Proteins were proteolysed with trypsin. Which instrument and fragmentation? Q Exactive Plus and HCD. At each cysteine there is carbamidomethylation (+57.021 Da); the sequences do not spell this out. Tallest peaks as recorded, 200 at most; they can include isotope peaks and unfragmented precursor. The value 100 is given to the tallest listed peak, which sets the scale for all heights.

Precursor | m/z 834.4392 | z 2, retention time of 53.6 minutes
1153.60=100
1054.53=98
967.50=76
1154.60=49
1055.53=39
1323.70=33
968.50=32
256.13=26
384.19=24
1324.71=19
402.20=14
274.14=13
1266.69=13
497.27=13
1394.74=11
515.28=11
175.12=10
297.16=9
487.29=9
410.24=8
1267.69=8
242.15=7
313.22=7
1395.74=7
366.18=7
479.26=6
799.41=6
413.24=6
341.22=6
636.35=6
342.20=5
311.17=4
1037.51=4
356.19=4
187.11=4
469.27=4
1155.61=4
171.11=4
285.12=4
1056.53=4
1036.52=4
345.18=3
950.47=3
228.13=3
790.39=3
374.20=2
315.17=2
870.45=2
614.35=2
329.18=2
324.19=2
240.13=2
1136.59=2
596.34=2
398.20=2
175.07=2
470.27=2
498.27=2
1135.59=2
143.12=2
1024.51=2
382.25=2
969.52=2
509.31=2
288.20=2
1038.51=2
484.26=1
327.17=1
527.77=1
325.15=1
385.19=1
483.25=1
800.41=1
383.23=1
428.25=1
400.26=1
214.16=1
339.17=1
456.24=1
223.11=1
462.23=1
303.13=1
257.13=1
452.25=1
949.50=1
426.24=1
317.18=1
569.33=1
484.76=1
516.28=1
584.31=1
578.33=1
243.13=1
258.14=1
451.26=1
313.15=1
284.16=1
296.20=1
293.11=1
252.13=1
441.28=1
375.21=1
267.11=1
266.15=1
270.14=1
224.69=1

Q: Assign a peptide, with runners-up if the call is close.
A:
1. SSVAGIVSPAYSNFIR (prob. 0.99)

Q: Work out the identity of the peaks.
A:
143.12 int. VA-CO
171.11 int. VA
175.07 b2
175.12 y1
187.11 int. SV
228.13 int. VAG
240.13 int. SVA-H2O
242.15 int. AGI
256.13 b3-H2O
257.13 b3-H2O isotope
258.14 int. SVA
274.14 b3
284.16 int. VSP
288.20 y2
315.17 int. SVAG
327.17 b4-H2O
341.22 int. VAGI
345.18 b4
374.20 a5
375.21 int. NFI
384.19 b5-H2O
385.19 b5-H2O isotope
402.20 b5
462.23 int. SNFI
484.26 y8++
484.76 y8++ isotope
487.29 a6
497.27 b6-H2O
498.27 b6-H2O isotope
515.28 b6
516.28 b6 isotope
527.77 y9++
596.34 b7-H2O
614.35 b7
636.35 y5
799.41 y6
800.41 y6 isotope
870.45 y7
949.50 y8-H2O
950.47 y8-NH3
967.50 y8
968.50 y8 isotope
1036.52 y9-H2O
1037.51 y9-NH3
1038.51 y9-NH3 isotope
1054.53 y9
1055.53 y9 isotope
1056.53 y9 2nd isotope
1135.59 y10-H2O
1153.60 y10
1154.60 y10 isotope
1155.61 y10 2nd isotope
1266.69 y11
1267.69 y11 isotope
1323.70 y12
1324.71 y12 isotope
1394.74 y13
1395.74 y13 isotope

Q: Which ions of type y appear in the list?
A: y1, y2, y5, y6, y7, y8, y9, y10, y11, y12 and y13.

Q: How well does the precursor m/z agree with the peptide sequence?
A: Theory gives m/z 834.4412; the error is then -2.4 ppm.